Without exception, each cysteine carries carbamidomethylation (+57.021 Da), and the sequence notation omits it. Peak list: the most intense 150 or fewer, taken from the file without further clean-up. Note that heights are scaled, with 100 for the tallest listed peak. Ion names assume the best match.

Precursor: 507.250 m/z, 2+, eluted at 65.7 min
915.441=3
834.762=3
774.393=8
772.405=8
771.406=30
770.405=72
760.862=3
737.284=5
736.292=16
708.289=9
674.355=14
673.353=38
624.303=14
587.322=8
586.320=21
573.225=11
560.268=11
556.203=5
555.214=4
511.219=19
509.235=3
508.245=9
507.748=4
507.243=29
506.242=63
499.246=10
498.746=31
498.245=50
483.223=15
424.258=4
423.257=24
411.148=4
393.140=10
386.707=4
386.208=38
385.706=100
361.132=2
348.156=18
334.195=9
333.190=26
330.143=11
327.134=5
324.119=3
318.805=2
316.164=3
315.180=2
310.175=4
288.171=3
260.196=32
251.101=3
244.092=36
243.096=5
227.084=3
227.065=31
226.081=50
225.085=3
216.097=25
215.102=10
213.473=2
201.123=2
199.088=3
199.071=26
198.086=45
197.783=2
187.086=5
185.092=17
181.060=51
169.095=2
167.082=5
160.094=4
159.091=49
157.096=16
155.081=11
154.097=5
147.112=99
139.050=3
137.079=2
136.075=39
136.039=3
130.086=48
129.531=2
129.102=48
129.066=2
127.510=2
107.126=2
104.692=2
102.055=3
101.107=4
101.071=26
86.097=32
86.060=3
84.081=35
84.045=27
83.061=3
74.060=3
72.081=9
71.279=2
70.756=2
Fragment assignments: imm. Q-NH3 84.045, imm. K-NH3 84.081, imm. L/I 86.097, a1 101.071, imm. K 101.107, y1-H2O 129.102, y1-NH3 130.086, imm. Y 136.075, imm. Y M+1 137.079, y1 147.112, int(PS-CO) 157.096, int(PS-H2O) 167.082, int(PS) 185.092, a2 216.097, b2-H2O 226.081, b2-NH3 227.065, b2-H2O M+1 227.084, b2 244.092, int(SY) 251.101, y2 260.196, b3-NH3 324.119, int(YY) 327.134, int(PSY-H2O) 330.143, int(PSY) 348.156, y6^2+ 385.706, y6^2+ M+1 386.208, y6^2+ M+2 386.707, b4-NH3 411.148, y3 423.257, y3 M+1 424.258, p-H2O^2+ 498.245, p-H2O^2+ M+1 498.746, p-H2O^2+ M+2 499.246, int(PSYY) 511.219, b5-H2O 573.225, y4 586.320, y4 M+1 587.322, int(PSYYL) 624.303, y5 673.353, y5 M+1 674.355, b6-H2O 736.292, y6 770.405, y6 M+1 771.406, y6 M+2 772.405
Assignment: QDPSYYLK
Reliability: 99%
Modified residues: none | Chemical formula: C47H68N10O15 | Matched intensity: 69% | From protein: RING-type E3 ubiquitin-protein ligase PPIL2 (PPIL2, Q13356) | Location: 191-198 | Taxon: Homo sapiens | Residues the ladder does not order: Q1-D2

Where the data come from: The specimen is from Homo sapiens. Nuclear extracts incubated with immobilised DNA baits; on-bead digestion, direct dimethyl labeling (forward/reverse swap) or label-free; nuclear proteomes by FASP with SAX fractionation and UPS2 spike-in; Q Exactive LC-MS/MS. Sample conditions: strain: K562; treatment: none (nuclear proteome); extract: nuclear extract, FASP digest; method: label-free, SAX fractionation; fraction: SAX pH 8. Cleavage enzyme: trypsin. Spectra were acquired by HCD fragmentation.